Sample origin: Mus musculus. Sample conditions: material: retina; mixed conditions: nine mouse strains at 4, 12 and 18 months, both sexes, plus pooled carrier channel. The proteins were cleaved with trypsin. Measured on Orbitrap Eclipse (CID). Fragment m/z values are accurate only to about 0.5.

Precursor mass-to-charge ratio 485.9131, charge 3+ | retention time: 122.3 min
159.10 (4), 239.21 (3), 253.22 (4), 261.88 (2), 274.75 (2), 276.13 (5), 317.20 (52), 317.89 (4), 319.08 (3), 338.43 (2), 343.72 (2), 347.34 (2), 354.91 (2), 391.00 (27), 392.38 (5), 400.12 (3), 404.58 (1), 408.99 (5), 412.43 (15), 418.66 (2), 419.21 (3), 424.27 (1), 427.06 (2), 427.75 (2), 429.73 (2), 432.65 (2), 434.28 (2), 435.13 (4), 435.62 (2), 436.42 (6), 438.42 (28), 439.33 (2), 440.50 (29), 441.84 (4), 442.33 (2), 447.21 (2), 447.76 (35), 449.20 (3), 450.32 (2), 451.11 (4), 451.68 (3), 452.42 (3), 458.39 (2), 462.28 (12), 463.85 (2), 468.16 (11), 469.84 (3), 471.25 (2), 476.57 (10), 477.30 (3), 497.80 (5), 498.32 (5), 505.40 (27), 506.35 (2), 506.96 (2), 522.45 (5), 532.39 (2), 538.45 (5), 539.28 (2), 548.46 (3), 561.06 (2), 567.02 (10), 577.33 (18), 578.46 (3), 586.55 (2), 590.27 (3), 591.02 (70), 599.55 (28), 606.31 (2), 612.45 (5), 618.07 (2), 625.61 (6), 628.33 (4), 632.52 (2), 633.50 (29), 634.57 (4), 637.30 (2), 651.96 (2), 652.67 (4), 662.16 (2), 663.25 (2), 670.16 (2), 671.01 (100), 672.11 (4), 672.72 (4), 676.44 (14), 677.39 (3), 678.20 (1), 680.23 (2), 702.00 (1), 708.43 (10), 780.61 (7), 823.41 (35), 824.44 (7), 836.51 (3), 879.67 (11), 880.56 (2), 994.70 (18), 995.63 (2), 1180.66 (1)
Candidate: [TMTpro]-SIQFVDWC[Carbamidomethyl]P
Assignment confidence: confident
Precursor mass error: -1.0 ppm | Bond coverage: 8 of 8 | Observed mass: 1454.717 Da | Order not fixed by the main ion series: none
Peak annotations: 671.01 [b(8)^2]; 591.02 [b(7)^2]; 823.41 [y(6)]; 440.50 [b(5)^2]; 633.50 [b(3)]; 505.40 [b(2)]; 391.00 [b(4)^2]; 994.70 [b(6)]; 577.33 [y(4)]; 676.44 [y(5)]; 462.28 [y(3)]; 879.67 [b(5)]; 780.61 [b(4)]; 824.44 [y(6) iso1]; 276.13 [y(2)]; 392.38 [b(1)]; 634.57 [b(3) iso1]; 578.46 [y(4) iso1]; 677.39 [y(5) iso1]; 880.56 [b(5) iso1]; 995.63 [b(6) iso1]; 506.35 [b(2) iso1]